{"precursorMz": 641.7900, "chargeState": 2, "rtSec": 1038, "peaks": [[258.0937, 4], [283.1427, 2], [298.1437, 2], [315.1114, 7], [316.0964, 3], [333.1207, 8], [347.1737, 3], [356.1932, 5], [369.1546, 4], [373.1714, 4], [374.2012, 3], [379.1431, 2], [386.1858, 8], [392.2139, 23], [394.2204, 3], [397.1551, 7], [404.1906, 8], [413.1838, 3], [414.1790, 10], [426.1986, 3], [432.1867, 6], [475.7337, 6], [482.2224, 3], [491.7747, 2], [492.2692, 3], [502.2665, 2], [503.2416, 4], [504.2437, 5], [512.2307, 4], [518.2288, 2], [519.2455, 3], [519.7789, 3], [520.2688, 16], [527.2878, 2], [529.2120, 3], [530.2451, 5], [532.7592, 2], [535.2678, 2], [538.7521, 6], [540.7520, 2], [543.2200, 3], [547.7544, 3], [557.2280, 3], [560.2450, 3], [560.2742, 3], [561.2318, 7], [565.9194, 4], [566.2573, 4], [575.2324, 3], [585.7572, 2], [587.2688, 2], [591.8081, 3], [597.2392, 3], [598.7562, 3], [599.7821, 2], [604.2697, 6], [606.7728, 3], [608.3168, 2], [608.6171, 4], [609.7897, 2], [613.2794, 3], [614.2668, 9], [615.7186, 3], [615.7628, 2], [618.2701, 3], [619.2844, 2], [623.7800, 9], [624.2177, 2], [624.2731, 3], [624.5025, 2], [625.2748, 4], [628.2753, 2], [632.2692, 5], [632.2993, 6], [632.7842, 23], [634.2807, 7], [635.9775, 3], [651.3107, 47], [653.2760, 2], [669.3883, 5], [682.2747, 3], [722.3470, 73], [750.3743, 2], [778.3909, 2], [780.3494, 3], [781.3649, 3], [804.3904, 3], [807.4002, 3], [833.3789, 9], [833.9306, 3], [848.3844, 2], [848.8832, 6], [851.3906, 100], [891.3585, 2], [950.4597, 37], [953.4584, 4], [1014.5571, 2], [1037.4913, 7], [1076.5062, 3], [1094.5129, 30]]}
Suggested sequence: GMGSVEAMQTGSK
Reliability: confident
Runners-up: none
Theoretical neutral mass: 1281.5693 Da
Error: -3.0 ppm
Observed mass: 1281.565 Da
Residues whose order the peaks leave open: T10-K13
Matched peaks: 851.3906 [y8]; 722.3470 [y7]; 651.3107 [y6]; 950.4597 [y9]; 1094.5129 [y11]; 632.7842 [precursor-H2O^2+]; 392.2139 [y4]; 520.2688 [y5]; 414.1790 [b5-H2O]; 833.3789 [y8-H2O]; 333.1207 [b4]; 561.2318 [b6]; 1037.4913 [y10]; 315.1114 [b4-H2O]; 634.2807 [y6-NH3]; 432.1867 [b5]; 475.7337 [y9^2+]; 604.2697 [y12-H2O^2+]; 538.7521 [y11-H2O^2+]; 632.2692 [b7]; 503.2416 [y5-NH3]; 373.1714 [internal-GSVE]; 426.1986 [y8^2+]; 374.2012 [y4-H2O]; 543.2200 [b6-H2O]; 519.2455 [y10^2+]; 1076.5062 [y11-H2O]; 547.7544 [y11^2+]; 613.2794 [y12^2+]; 502.2665 [y5-H2O]; 891.3585 [b9]

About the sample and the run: Taxonomy: Flavobacterium sp. F52. Sample details: strain: DSM2064 (UW101); material: whole cells; medium: minimal A medium with xyloglucan. Protein cleavage by trypsin. Spectra from Orbitrap Fusion.